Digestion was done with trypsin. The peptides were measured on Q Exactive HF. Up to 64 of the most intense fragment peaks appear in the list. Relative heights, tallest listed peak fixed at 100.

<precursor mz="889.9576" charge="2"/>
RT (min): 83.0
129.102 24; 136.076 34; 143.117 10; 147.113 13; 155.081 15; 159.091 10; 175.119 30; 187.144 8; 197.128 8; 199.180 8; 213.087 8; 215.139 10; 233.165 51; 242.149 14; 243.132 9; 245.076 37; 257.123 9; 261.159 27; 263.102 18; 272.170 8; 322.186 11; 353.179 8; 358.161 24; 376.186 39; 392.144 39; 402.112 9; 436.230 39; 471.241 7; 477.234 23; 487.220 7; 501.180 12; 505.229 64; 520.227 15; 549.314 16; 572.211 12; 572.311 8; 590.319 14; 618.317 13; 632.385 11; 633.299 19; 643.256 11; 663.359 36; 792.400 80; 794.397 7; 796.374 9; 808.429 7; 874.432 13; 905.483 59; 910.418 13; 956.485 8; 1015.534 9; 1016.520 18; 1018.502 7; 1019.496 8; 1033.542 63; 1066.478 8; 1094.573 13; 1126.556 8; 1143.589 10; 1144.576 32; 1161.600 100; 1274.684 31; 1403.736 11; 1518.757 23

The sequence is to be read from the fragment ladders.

Neutral mass 1777.901 Da (precursor m/z 889.9576, 2+).

y series read C-terminus first; origin at water plus a proton (19.018):
y1 175.119: +156.101 = R
y2 322.186: +147.067 = F
y3 436.230: +114.044 = N
y4 549.314: +113.084 = L/I
y5 663.359: +114.045 = N
y6 792.400: +129.041 = E
y7 905.483: +113.083 = L/I
y8 1033.542: +128.059 = Q
y9 1161.600: +128.058 = Q
y10 1274.684: +113.084 = L/I
y11 1403.736: +129.052 = E
y12 1518.757: +115.021 = D
Taking the last y ion from MH+ leaves 260.15 = a gap, perhaps F + L/I

b series (read from the N-terminus; start 1.007, a proton):
b2 261.159: +260.152 = a gap, perhaps F + L/I
b3 376.186: +115.027 = D
b4 505.229: +129.043 = E
b5 618.317: +113.088 = L/I
b7 874.432: +256.115 = tentatively Q + Q

These singly charged ions give only part of the sequence: {260.152}DELQQLENLNFR. I and L are not distinguished.

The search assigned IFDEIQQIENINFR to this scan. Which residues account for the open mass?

260.152 = IF (calculated 260.152)
Whole peptide: calculated 1777.900 Da, measured 1777.901.

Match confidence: very high, 99%
Peak identities: 175.12 = y1 | 322.19 = y2 | 436.23 = y3 | 549.31 = y4 | 663.36 = y5 | 792.40 = y6 | 905.48 = y7 | 1033.54 = y8 | 1161.60 = y9 | 1274.68 = y10 | 1403.74 = y11 | 1518.76 = y12 | 261.16 = b2 | 376.19 = b3 | 505.23 = b4 | 618.32 = b5 | 874.43 = b7 | 1015.53 = y8-H2O | 1016.52 = y8-NH3 | 1143.59 = y9-H2O | 1144.58 = y9-NH3 | 487.22 = b4-H2O | 233.17 = a2 | 477.23 = a4 | 590.32 = a5 | 215.14 = int(EI-CO) | 242.15 = int(IQ) | 243.13 = int(EI) | 245.08 = int(DE) | 257.12 = int(QQ) | 263.10 = int(FD) | 358.16 = int(DEI) | 392.14 = int(FDE)